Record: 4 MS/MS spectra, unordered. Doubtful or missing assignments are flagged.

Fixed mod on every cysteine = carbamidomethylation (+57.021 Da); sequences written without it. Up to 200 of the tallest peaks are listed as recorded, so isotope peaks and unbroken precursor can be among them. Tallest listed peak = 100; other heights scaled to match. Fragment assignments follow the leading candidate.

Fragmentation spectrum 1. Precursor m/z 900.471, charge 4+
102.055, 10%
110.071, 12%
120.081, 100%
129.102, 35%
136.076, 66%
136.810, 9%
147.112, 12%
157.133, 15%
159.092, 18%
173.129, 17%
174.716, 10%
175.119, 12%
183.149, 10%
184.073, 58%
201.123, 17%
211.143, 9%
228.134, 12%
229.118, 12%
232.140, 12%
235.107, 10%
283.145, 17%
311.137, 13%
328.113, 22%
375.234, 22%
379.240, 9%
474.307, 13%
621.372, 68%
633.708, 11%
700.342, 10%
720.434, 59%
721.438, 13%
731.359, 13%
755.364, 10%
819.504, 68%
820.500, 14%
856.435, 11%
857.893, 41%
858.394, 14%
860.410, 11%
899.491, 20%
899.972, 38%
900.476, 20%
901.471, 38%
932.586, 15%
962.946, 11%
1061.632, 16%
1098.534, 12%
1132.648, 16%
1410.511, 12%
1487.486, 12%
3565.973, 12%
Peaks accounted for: y1 (175.119); y3 (375.234); y4 (474.307); y5 (621.372); y6 (720.434); y7 (819.504); y8 (932.586); y9 (1061.632); y10 (1132.648); b2 (311.137); b16(2+) (857.893); a2 (283.145); int. VT-CO (173.129); int. PL-CO (183.149); int. VT (201.123); int. PL (211.143); int. AGV (228.134); int. DI (229.118); int. YA (235.107); int. PDD (328.113); E immonium (102.055); F immonium (120.081); Y immonium (136.076); y6 M+1 (721.438); y7 M+1 (820.500); b16(2+) M+1 (858.394)
Possible sequences:
* FYGDKNKADAVYAGVDPLTPDDIAEIVVFVVTR with an M+1 precursor - 0.90
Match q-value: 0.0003

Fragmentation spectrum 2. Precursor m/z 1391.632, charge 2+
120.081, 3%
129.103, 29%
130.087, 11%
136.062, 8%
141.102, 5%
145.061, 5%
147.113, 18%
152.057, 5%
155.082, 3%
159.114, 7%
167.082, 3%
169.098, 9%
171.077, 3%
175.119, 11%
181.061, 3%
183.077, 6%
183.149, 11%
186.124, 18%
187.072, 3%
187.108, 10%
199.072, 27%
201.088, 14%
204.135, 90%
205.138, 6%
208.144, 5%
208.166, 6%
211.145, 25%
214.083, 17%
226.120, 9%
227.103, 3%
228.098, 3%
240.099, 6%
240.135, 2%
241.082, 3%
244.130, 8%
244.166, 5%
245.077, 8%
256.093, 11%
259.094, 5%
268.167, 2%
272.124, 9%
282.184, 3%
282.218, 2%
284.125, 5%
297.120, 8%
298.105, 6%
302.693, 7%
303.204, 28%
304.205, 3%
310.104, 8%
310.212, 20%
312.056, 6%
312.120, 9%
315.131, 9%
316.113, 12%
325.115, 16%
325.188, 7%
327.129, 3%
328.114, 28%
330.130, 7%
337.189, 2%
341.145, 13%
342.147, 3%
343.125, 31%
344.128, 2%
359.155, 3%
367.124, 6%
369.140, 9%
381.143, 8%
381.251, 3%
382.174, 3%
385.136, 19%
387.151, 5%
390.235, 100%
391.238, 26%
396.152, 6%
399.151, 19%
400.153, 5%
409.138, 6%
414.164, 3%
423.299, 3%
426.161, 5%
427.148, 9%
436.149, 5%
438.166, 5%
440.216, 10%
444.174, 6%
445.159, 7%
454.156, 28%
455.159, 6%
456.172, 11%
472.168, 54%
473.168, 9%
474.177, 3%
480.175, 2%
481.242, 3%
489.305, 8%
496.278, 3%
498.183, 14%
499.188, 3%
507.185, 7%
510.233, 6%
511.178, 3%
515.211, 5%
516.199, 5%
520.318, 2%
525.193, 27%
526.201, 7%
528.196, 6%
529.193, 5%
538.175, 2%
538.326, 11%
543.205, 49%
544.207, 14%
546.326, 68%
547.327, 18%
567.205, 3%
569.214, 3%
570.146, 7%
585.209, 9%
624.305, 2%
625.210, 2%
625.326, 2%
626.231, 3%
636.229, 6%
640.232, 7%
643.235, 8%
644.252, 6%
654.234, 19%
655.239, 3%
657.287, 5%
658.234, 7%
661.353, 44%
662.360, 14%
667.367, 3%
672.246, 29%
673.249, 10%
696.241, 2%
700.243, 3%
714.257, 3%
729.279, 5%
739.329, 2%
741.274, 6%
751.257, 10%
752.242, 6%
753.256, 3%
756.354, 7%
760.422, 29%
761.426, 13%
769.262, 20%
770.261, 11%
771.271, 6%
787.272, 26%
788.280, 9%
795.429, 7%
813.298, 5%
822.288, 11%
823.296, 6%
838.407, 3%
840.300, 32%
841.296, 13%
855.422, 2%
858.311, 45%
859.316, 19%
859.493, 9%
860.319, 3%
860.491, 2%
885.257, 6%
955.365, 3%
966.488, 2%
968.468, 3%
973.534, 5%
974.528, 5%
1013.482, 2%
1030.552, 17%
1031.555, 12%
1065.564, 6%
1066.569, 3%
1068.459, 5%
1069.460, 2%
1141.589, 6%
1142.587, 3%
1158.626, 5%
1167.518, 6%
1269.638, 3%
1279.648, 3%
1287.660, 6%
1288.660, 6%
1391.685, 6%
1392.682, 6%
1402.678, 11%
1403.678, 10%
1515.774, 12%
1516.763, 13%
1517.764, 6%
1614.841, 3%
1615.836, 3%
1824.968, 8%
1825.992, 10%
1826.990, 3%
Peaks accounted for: y1 (147.113); y2 (204.135); y3 (303.204); y4 (390.235); y5 (489.305); y6 (546.326); y7 (661.353); y8 (760.422); y9 (859.493); y10 (973.534); y11 (1030.552); y12 (1158.626); y13 (1287.660); y14 (1402.678); y15 (1515.774); y16 (1614.841); y18 (1824.968); b2 (145.061); b3 (312.056); b5 (570.146); b8 (885.257); y1-H2O (129.103); y1-NH3 (130.087); y2-H2O (186.124); y2-NH3 (187.108); y12-NH3 (1141.589); y13-H2O (1269.638); b3-H3PO4 (214.083); b4-H3PO4 (343.125); b5-H3PO4 (472.168); b6-H3PO4 (543.205); b7-H3PO4 (672.246); b8-H3PO4 (787.272); b9-H3PO4 (858.311); b10-H3PO4 (955.365); b11-H3PO4 (1068.459); b12-H3PO4 (1167.518); int. AP-CO (141.102); int. AP (169.098); int. EA-H2O (183.077); int. PL-CO (183.149); int. DA (187.072); int. EA (201.088); int. PL (211.145); int. GVS-H2O (226.120); int. EE-H2O (241.082); int. GVS (244.130); int. ED (245.077); int. EE (259.094); int. VDG (272.124); int. APL (282.184); int. DAP (284.125); int. EQG-H2O (297.120); int. AED-H2O (298.105); int. PLV (310.212); int. EEA-H2O (312.120); int. EQG (315.131); int. AED (316.113); int. EEA (330.130); int. DGVS (359.155); int. APLV (381.251); int. AEDA (387.151); int. PLVL (423.299); int. EAED (445.159); int. PLVLD (538.326); int. PLVLDE (667.367); y2 M+1 (205.138); y3 M+1 (304.205); b4-H3PO4 M+1 (344.128); y4 M+1 (391.238); b5-H3PO4 M+1 (473.168); b6-H3PO4 M+1 (544.207); y6 M+1 (547.327); y7 M+1 (662.360); b7-H3PO4 M+1 (673.249); y8 M+1 (761.426); b8-H3PO4 M+1 (788.280); b9-H3PO4 M+1 (859.316); b9-H3PO4 M+2 (860.319); y9 M+1 (860.491); y11 M+1 (1031.555); b11-H3PO4 M+1 (1069.460); y12-NH3 M+1 (1142.587); y13 M+1 (1288.660); y14 M+1 (1403.678); y16 M+1 (1615.836)
Possible sequences:
* SGS(+79.97)EEAEDAPLVLDEQGNVVDGVSVGK with an M+2 precursor - 0.55
* S(+79.97)GSEEAEDAPLVLDEQGNVVDGVSVGK with an M+2 precursor - 0.40
The fragments leave the site open.

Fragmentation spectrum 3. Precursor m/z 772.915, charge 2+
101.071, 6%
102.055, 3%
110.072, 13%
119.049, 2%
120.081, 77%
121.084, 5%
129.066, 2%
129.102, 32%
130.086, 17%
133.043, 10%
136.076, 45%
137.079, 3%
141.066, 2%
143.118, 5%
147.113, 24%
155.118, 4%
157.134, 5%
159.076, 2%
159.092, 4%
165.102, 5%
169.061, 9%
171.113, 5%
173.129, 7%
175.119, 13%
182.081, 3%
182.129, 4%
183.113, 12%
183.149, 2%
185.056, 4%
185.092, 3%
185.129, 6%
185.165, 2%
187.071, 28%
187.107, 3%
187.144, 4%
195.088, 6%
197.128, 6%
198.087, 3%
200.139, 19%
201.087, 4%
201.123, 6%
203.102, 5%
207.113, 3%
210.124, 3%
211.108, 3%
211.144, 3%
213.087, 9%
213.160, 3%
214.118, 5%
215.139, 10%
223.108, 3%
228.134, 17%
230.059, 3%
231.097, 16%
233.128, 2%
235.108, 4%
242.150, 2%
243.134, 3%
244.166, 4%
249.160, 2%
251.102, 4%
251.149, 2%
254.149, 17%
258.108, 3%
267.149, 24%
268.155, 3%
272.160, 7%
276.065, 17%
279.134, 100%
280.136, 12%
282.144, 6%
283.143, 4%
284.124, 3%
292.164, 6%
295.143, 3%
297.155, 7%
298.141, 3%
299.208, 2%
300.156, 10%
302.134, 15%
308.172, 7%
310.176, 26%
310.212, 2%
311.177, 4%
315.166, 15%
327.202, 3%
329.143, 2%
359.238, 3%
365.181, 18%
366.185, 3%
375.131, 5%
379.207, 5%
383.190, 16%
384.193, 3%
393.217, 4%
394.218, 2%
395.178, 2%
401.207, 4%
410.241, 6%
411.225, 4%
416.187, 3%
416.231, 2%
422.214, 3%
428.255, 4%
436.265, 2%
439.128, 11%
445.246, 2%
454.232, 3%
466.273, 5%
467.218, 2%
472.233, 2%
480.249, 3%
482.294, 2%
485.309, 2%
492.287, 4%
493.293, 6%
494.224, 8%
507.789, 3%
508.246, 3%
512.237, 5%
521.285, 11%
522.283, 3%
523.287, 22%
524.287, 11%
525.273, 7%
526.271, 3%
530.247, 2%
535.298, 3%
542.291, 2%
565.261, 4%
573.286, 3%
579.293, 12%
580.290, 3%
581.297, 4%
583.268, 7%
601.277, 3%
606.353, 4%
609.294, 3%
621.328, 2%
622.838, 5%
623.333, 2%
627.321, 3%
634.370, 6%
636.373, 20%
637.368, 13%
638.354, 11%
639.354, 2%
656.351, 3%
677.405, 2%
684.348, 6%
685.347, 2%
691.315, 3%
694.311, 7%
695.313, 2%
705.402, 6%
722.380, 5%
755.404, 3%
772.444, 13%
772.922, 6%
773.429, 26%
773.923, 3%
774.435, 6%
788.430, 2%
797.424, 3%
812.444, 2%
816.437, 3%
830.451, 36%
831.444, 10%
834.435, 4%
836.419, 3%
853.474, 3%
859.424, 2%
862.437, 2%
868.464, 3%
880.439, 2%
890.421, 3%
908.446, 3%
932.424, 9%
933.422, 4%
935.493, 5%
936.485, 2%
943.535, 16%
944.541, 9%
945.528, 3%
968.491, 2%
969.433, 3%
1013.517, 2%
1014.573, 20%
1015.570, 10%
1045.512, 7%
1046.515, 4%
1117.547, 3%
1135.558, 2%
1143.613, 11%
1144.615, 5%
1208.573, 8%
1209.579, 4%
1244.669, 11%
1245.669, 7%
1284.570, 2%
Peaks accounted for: y1 (147.113); y2 (310.176); y5 (523.287); y6 (636.373); y8 (830.451); y9 (943.535); y10 (1014.573); y10(2+) (507.789); y11 (1143.613); y12 (1244.669); y12(2+) (622.838); b2 (187.071); b3 (300.156); b4 (401.207); b5 (530.247); b6 (601.277); b9 (908.446); y1-H2O (129.102); y1-NH3 (130.086); y2-H2O (292.164); b2-H2O (169.061); b3-H2O (282.144); b4-H2O (383.190); b5-H2O (512.237); b6-H2O (583.268); a1 (102.055); a2 (159.076); a3 (272.160); a6 (573.286); int. GGV (214.118); int. LGG (228.134); int. ALG (242.150); int. TEA-H2O (284.124); int. TEA (302.134); int. LGH (308.172); int. LGGV (327.202); int. ALGH (379.207); H immonium (110.072); Y immonium (136.076); Y immonium M+1 (137.079); y2 M+1 (311.177); b4-H2O M+1 (384.193); y5 M+1 (524.287); y9 M+1 (944.541); y10 M+1 (1015.570); y11 M+1 (1144.615); y12 M+1 (1245.669)
Possible sequences:
* EGITEALGHLGGVYK with an M+1 precursor - 0.99
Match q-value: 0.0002

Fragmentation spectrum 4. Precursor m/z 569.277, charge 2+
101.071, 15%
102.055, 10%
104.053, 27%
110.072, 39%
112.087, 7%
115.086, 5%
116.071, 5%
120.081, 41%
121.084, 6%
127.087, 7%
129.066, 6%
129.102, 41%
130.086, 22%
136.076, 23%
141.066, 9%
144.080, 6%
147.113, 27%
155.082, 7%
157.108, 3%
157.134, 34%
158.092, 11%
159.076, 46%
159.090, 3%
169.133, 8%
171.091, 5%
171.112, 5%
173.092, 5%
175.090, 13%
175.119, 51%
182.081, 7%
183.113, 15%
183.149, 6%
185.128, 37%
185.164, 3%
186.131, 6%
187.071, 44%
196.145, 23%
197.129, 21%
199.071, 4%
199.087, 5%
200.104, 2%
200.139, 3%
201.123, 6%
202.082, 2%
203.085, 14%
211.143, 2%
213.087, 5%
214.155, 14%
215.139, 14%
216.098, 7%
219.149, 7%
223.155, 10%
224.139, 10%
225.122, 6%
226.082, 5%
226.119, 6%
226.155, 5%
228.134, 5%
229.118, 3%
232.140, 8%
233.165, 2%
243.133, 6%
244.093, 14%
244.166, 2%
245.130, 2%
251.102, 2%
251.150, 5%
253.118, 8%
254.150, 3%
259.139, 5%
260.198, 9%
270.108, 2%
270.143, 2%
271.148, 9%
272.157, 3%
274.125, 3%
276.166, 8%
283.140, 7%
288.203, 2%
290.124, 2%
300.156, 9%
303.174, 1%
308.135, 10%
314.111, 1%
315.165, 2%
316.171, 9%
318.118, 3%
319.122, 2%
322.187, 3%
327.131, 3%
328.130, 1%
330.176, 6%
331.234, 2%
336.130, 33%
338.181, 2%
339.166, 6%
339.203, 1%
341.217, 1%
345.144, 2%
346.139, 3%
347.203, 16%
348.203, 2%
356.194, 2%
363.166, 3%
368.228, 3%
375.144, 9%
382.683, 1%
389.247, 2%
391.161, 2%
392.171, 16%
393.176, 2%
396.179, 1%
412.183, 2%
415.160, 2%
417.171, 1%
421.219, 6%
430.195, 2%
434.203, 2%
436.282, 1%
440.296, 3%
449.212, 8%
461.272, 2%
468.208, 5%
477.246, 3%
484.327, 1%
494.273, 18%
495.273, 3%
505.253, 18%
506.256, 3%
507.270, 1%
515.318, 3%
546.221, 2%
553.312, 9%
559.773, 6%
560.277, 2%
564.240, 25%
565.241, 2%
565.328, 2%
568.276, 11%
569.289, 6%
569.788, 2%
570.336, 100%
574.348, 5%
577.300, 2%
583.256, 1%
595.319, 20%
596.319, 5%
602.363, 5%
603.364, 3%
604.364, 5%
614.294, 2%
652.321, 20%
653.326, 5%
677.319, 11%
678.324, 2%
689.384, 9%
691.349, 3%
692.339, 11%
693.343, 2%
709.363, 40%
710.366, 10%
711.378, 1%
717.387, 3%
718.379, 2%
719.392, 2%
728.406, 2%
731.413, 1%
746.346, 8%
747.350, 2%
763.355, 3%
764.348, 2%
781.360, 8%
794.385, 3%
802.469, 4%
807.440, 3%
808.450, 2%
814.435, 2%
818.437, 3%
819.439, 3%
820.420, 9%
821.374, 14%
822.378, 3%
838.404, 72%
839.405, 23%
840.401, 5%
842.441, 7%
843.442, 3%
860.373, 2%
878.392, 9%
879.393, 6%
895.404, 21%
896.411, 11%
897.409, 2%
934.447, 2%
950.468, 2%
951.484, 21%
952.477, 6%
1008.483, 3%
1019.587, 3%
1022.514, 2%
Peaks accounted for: y1 (175.119); y2 (232.140); y3 (392.171); y4 (505.253); y5 (652.321); y6 (781.360); y7 (895.404); y8 (1008.483); b3 (356.194); y1-H2O (157.108); y1-NH3 (158.092); y3-NH3 (375.144); y6-H2O (763.355); b2-H2O (224.139); b2-NH3 (225.122); b3-H2O (338.181); b3-NH3 (339.166); b4-NH3 (468.208); b5-H2O (614.294); a1 (101.071); a2 (214.155); precursor-H2O(2+) (559.773); int. NEF (391.161); E immonium (102.055); R-NH3 immonium (112.087); F immonium (120.081); F immonium M+1 (121.084); y3 M+1 (393.176); y4 M+1 (506.256); precursor-H2O(2+) M+1 (560.277); y5 M+1 (653.326); y7 M+1 (896.411); y7 M+2 (897.409)
Possible sequences:
* QLNEFICGR with an M+1 precursor - 0.95
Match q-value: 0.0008

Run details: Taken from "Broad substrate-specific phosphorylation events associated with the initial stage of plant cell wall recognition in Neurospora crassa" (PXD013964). Sample: Neurospora crassa. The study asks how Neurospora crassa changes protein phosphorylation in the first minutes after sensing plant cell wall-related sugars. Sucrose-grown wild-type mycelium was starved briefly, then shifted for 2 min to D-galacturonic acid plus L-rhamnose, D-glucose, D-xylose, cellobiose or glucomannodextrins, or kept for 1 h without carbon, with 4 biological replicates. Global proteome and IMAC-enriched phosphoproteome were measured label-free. The proteins were cleaved with trypsin. Mass spectrometer used: Q Exactive.